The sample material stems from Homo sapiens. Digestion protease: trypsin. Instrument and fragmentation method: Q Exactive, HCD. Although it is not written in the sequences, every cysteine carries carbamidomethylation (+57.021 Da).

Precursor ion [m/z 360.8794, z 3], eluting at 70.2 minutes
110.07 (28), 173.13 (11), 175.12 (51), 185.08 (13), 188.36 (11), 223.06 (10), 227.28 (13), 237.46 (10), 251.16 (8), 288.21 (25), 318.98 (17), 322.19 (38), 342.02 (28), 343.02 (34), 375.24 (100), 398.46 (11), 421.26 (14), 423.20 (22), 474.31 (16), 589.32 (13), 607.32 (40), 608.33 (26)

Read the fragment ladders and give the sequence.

The precursor has m/z 360.8794 and charge 3+, which gives a neutral mass of 1079.616 Da.

y-ion series, C-terminus onward, starting at 19.018 (water plus a proton):
y1 175.12: +156.10 = R
y2 288.21: +113.09 = L/I
y3 375.24: +87.03 = S
y4 474.31: +99.07 = V
y5 589.32: +115.01 = D
Last y -> MH+ (whole peptide): 491.30 = residues not identified by this step

b series | from N-terminus | start H+ (1.007):
b 322.19: +321.18 = residues not identified by this step
b 421.26: +99.07 = V
b 607.32: +186.06 = a gap consistent with W, or A + D, or E + G

Joining the ladders at b 421.26 and y 589.32: 71.05 = A

Sequence with mass gaps: [321.18 Da]VADVSLR. Each L may be isoleucine.

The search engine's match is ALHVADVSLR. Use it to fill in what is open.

321.18: ALH, 321.180 by calculation
Its calculated mass is 1079.609 Da, and the precursor gives 1079.616.

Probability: 0.99
Annotated peaks:
ion	m/z
imm H	110.07
y1	175.12
y2	288.21
b3	322.19
y3	375.24
b4	421.26
internal-HVAD	423.20
y4	474.31
y5	589.32
b6	607.32